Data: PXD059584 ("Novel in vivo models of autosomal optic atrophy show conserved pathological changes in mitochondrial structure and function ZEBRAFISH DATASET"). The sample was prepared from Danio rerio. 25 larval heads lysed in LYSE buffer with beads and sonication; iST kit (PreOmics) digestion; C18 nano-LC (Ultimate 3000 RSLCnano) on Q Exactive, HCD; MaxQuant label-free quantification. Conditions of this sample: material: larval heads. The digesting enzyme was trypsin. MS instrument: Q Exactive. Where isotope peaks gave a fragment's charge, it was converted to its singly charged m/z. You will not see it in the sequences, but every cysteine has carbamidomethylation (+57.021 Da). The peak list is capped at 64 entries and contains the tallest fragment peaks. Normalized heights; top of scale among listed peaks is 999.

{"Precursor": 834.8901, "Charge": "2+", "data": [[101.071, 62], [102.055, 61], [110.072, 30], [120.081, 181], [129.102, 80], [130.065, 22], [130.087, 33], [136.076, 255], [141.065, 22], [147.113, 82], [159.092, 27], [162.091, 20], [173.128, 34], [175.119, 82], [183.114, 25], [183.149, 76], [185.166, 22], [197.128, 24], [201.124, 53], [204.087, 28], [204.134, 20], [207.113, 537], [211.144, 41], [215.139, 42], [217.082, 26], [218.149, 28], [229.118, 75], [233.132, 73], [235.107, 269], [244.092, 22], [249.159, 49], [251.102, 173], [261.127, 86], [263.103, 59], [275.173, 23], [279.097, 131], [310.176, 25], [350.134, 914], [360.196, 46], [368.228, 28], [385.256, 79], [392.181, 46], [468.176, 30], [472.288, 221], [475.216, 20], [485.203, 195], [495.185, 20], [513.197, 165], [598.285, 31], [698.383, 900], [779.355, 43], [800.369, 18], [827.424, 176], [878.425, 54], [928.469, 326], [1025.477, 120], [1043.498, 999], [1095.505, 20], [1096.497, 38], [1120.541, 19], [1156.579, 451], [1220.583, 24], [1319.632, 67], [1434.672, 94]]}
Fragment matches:
- 175.119: y1 +R
- 385.256: y3 +PL
- 472.288: y4 +S
- 698.383: y6 +PE
- 827.424: y7 +E
- 928.469: y8 +T
- 1043.498: y9 +D
- 1156.579: y10 +I
- 1434.672: y12 +DY
- 235.107: b2 +SF
- 350.134: b3 +D
- 513.197: b4 +Y
- 368.228: y3-NH3
- 495.185: b4-H2O
- 207.113: a2
- 485.203: a4
- 183.149: int PL-CO
- 201.124: int ID-CO
- 211.144: int PL
- 217.082: int DT
- 229.118: int ID
- 251.102: int DY-CO
- 263.103: int FD
- 279.097: int DY
- 392.181: int DYI
- 102.055: immonium E
- 120.081: immonium F
- 136.076: immonium Y
ID: SFDYIDTEPESPLR
How sure: confident
PTMs: none; Chemical formula: C74H109N17O27; Monoisotopic mass: 1667.7679 Da; Explained intensity: 82%; Bonds covered: 10 of 13; Species: Danio rerio; Observed mass: 1667.766 Da; Peptide ends: one end was not made by the enzyme